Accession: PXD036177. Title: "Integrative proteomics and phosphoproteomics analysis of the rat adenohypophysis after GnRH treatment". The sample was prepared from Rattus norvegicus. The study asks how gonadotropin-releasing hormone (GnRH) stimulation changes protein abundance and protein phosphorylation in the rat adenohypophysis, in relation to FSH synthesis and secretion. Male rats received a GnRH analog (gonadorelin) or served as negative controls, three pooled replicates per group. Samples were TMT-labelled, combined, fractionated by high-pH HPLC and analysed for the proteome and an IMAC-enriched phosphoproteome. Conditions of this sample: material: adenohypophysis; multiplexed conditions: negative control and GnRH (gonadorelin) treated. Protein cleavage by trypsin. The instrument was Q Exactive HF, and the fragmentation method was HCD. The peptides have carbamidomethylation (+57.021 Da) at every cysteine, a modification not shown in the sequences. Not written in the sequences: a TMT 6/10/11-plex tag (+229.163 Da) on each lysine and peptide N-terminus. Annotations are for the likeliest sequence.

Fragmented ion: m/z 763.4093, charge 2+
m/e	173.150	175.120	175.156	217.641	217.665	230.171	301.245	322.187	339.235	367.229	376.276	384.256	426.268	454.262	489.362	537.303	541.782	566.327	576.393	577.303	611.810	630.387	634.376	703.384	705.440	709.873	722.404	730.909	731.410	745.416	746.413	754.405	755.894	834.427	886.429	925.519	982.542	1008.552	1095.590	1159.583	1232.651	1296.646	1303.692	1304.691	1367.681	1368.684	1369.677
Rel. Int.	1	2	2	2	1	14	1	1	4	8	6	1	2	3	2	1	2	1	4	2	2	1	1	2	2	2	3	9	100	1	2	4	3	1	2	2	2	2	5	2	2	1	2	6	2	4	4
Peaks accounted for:
mz,ion
230.171,intact tag
339.235,a1
367.229,b1
376.276,y1
426.268,a2
454.262,b2
489.362,y2
576.393,y3
705.440,y4
731.410,prec-CH4SO^2
754.405,prec-H2O^2
886.429,b6-CH4SO
925.519,y6
1008.552,y7-CH4SO
1095.590,y8-CH4SO
1159.583,y8
Possible sequences:
* HSM(+15.99)GYESLK	secure, 99%
Modifications: oxidation on M3
Formula: C61[13C]8H110N14[15N]2O20S
Calculated monoisotopic mass: 1524.8012 Da
Explained intensity: 70%
Neutral mass: 1524.804 Da